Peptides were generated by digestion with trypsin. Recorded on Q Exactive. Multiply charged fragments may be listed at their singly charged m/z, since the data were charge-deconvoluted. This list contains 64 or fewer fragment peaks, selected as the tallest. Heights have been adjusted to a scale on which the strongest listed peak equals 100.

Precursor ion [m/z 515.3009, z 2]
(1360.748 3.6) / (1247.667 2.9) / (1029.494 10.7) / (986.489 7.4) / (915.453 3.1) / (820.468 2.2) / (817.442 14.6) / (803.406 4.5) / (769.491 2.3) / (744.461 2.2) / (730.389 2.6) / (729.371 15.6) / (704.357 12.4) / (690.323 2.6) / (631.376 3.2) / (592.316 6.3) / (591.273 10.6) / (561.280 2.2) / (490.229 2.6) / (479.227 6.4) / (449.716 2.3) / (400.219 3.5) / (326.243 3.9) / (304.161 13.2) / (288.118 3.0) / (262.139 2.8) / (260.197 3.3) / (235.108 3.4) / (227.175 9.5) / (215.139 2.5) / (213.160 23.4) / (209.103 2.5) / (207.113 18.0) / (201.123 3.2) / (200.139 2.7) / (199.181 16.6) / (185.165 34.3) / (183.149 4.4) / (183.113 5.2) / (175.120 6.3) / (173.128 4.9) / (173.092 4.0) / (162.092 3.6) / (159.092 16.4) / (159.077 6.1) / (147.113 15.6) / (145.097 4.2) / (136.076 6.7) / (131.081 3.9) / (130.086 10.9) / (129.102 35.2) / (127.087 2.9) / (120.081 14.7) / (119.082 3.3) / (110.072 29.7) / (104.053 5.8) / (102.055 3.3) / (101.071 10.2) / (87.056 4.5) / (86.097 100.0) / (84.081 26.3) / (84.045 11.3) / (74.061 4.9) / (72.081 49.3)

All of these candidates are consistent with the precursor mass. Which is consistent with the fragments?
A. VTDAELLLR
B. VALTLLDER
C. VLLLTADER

Candidate C.

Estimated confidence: 99%
Explained peaks:
175.120 y1 +R
304.161 y2 +E
490.229 y4 +AD
591.273 y5 +T
704.357 y6 +L
817.442 y7 +L
213.160 b2 +VL
326.243 b3 +L
400.219 y7-H2O(2+)
185.165 a2
145.097 TA-CO internal
173.092 TA internal
199.181 LL-CO internal
215.139 LT internal
227.175 LL internal
288.118 TAD internal
72.081 imm. V
74.061 imm. T
84.045 imm. E-H2O
86.097 imm. L/I
102.055 imm. E